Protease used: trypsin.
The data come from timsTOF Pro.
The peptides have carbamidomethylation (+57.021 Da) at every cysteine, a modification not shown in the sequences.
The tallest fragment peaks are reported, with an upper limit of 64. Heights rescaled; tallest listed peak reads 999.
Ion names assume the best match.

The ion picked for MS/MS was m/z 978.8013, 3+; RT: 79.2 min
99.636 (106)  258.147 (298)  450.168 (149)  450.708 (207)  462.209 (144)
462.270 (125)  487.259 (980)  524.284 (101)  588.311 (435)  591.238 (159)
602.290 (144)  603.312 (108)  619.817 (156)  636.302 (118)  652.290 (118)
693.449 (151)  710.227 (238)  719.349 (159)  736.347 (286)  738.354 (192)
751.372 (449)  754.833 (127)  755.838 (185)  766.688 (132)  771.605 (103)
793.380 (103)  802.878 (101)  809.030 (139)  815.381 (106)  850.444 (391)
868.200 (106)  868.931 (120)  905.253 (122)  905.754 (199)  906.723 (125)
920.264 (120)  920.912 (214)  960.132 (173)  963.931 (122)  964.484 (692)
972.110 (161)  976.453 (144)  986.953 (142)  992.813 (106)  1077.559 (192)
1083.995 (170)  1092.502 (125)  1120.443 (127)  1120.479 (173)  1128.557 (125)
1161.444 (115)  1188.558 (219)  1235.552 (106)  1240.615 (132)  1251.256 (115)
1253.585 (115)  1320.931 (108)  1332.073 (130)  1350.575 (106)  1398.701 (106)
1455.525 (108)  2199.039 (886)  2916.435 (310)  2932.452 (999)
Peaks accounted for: b3+ = 258.147, y4+ = 487.259, y5+ = 588.311, b7+ = 736.347, y6+ = 751.372, b8-H2O+ = 815.381, y7+ = 850.444, y16-NH3++ = 963.931, y8+ = 964.484, y9+ = 1077.559, y10+ = 1240.615, y19+ = 2199.039
Likeliest peptide: SVAVDYTPTGVSEDCLYLNVYTPSQR
Reliability: 90%
Other candidates: none
Mods: only the fixed ones
Chemical formula: C128H196N32O45S
Calculated mass: 2933.3753 Da
Mass error: +2.3 ppm
Share of listed intensity explained: 38%
Protein: Carboxylic ester hydrolase (LOC109080593, A0A8C2JUF5)
Residues the ladder does not order: S1-A3, V4-T7, P8-L16, P23-R26